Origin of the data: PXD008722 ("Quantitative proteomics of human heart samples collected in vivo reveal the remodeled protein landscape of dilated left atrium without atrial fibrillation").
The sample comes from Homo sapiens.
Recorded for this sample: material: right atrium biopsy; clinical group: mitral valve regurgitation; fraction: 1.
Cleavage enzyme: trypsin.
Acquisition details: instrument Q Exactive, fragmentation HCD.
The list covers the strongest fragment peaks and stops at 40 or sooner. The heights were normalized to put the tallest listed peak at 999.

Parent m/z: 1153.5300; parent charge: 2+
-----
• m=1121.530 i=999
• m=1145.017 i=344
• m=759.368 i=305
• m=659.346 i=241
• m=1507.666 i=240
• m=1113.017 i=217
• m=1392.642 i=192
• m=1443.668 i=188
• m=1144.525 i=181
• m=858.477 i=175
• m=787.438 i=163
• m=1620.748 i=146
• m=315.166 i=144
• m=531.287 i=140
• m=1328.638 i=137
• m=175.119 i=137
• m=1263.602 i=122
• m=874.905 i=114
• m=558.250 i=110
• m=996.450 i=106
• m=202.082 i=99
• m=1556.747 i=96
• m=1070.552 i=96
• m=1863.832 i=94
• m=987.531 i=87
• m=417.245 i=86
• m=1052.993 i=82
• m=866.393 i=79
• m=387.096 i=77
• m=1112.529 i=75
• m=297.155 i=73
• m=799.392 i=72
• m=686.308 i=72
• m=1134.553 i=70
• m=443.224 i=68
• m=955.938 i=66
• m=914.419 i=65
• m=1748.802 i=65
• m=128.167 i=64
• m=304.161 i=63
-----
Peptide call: NSLQDQLDEEM[Oxidation]EAKQNLER
Reliability: high
Formula: C92H152N28O39S; Precursor mass error: -1.6 ppm; Matched intensity: 85%; Backbone bonds with an ion: 16 of 18; Organism: Homo sapiens
What each peak is:
-----
• m=1121.530 i=999 [precursor-CH4SO^2]
• m=1145.017 i=344 [precursor-NH3^2]
• m=759.368 i=305 [none]
• m=659.346 i=241 [y5]
• m=1507.666 i=240 [y12]
• m=1113.017 i=217 [none]
• m=1392.642 i=192 [y11]
• m=1443.668 i=188 [y12-CH4SO]
• m=1144.525 i=181 [precursor-H2O^2]
• m=858.477 i=175 [y7]
• m=787.438 i=163 [y6]
• m=1620.748 i=146 [y13]
• m=315.166 i=144 [b3]
• m=531.287 i=140 [y4]
• m=1328.638 i=137 [y11-CH4SO]
• m=175.119 i=137 [y1]
• m=1263.602 i=122 [y10]
• m=874.905 i=114 [y14^2]
• m=558.250 i=110 [b5]
• m=996.450 i=106 [y16^2]
• m=202.082 i=99 [b2]
• m=1556.747 i=96 [y13-CH4SO]
• m=1070.552 i=96 [y9-CH4SO]
• m=1863.832 i=94 [y15]
• m=987.531 i=87 [none]
• m=417.245 i=86 [y3]
• m=1052.993 i=82 [y17^2]
• m=866.393 i=79 [y14-NH3^2]
• m=387.096 i=77 [none]
• m=1112.529 i=75 [none]
• m=297.155 i=73 [b3-H2O]
• m=799.392 i=72 [b7]
• m=686.308 i=72 [b6]
• m=1134.553 i=70 [y9]
• m=443.224 i=68 [b4]
• m=955.938 i=66 [none]
• m=914.419 i=65 [b8]
• m=1748.802 i=65 [y14]
• m=128.167 i=64 [none]
• m=304.161 i=63 [y2]
-----